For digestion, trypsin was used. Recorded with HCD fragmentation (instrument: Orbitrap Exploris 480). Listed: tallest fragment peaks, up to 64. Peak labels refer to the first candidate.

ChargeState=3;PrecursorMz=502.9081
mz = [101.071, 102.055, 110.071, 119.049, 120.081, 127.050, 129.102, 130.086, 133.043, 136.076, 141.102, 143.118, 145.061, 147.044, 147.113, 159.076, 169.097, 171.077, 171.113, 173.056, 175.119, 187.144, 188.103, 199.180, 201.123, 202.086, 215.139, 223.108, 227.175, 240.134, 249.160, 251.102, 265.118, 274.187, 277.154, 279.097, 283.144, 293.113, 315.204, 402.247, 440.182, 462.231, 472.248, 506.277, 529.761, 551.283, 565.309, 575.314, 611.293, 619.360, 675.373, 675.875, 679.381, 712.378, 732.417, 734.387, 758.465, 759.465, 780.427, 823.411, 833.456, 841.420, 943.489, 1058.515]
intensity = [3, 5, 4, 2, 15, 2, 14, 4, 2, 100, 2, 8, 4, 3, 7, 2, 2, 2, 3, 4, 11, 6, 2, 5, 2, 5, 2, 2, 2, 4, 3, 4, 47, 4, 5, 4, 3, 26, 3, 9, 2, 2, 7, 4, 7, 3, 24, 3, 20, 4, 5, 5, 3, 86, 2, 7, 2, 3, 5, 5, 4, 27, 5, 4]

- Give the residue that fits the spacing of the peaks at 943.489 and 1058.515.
  The gap amounts to 115.026; the matching residue is aspartate (D) at residue mass 115.027.

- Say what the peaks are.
  147.113 is y1 +K, 551.283 is y5, 679.381 is y6 +K, 780.427 is y7 +T, 943.489 is y8 +Y, 472.248 is y8^2, 1058.515 is y9 +D, 529.761 is y9^2, 611.293 is y10^2 +Y, 173.056 is b2 +DG, 129.102 is y1-H2O, 130.086 is y1-NH3, 201.123 is y2-NH3, 145.061 is a2, 102.055 is imm. E, 120.081 is imm. F, 136.076 is imm. Y

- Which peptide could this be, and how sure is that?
    DGIYDYTKFEGAK: 99%

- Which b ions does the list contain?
  b2.

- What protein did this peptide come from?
  Enolase (eno, Q89Z05, Bacteroides thetaiotaomicron), residues 250 to 262; number of other genes with the same peptide: 1.

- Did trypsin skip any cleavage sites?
  The sequence shows 1: after K8.